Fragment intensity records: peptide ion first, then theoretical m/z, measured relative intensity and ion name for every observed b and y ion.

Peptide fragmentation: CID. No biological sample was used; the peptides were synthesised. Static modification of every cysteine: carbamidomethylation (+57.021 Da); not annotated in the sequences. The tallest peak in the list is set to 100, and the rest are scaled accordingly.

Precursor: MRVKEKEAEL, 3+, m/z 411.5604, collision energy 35
mz:132.102 ab:9 <y1>, mz:258.160 ab:1 <b4^2+>, mz:288.149 ab:2 <b2>, mz:322.681 ab:2 <b5^2+>, mz:332.182 ab:3 <y3>,
mz:386.729 ab:2 <b6^2+>, mz:387.217 ab:3 <b3>, mz:451.250 ab:3 <b7^2+>, mz:473.266 ab:1 <y8^2+>, mz:486.768 ab:12 <b8^2+>,
mz:515.312 ab:4 <b4>, mz:551.317 ab:100 <y9^2+>, mz:589.319 ab:1 <y5>, mz:644.355 ab:1 <b5>

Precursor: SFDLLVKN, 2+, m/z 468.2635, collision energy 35
mz:133.061 ab:7 <y1>, mz:235.108 ab:31 <b2>, mz:261.156 ab:54 <y2>, mz:350.135 ab:34 <b3>, mz:351.213 ab:7 <y6^2+>,
mz:360.224 ab:48 <y3>, mz:402.237 ab:20 <b7^2+>, mz:424.747 ab:5 <y7^2+>, mz:473.308 ab:9 <y4>, mz:576.303 ab:37 <b5>,
mz:586.392 ab:20 <y5>, mz:675.371 ab:100 <b6>, mz:701.419 ab:89 <y6>, mz:803.466 ab:61 <b7>

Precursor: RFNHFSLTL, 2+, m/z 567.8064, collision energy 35
mz:233.150 ab:20 <y2>, mz:278.143 ab:3 <b4^2+>, mz:346.234 ab:2 <y3>, mz:351.677 ab:15 <b5^2+>, mz:395.193 ab:48 <b6^2+>,
mz:418.220 ab:5 <b3>, mz:433.266 ab:2 <y4>, mz:451.735 ab:45 <b7^2+>, mz:502.259 ab:100 <b8^2+>, mz:555.279 ab:27 <b4>,
mz:580.334 ab:3 <y5>, mz:702.347 ab:35 <b5>, mz:717.393 ab:3 <y6>, mz:789.379 ab:17 <b6>, mz:902.463 ab:33 <b7>